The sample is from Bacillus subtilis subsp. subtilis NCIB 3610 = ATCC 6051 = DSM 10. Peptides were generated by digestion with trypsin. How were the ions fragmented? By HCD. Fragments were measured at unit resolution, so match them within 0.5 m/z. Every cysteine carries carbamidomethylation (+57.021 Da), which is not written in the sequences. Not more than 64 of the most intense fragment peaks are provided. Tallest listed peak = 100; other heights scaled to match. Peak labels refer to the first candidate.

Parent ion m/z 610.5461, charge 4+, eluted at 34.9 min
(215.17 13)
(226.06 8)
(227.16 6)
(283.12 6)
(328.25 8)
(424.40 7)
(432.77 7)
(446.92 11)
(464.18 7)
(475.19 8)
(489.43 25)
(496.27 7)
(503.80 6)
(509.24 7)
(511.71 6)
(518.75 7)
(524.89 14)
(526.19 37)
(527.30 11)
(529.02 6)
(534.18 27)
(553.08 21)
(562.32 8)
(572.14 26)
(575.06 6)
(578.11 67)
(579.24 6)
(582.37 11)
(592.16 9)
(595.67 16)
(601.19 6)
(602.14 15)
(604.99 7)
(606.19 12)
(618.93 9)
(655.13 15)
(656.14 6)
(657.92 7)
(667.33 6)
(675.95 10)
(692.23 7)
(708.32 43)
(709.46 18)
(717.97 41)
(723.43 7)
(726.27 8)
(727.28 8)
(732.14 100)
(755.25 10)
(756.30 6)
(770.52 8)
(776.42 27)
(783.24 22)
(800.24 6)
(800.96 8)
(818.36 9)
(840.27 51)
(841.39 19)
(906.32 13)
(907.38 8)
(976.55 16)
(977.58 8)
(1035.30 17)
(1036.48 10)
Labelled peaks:
526.19: y4+
655.13: y5+ +E
328.25: y5++
726.27: y6+ +A
783.24: y7+ +G
840.27: y8+ +G
602.14: y11++ +PEH
578.11: y15+++
496.27: b4+
708.32: b6+ +PD
618.93: b10++
667.33: b11++ +P
732.14: b12++ +E
800.24: b13++ +H
595.67: b16+++ +GGA
509.24: y4-NH3+
606.19: precursor-H2O++++
527.30: y4+ 13C
656.14: y5+ 13C
709.46: b6+ 13C
841.39: y8+ 13C
What it could be:
1. LPERPDGREWPEHGGAEGFFR - 99%
PTMs: none
Theoretical neutral mass: 2438.1516 Da
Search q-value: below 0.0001
Taxon: Bacillus subtilis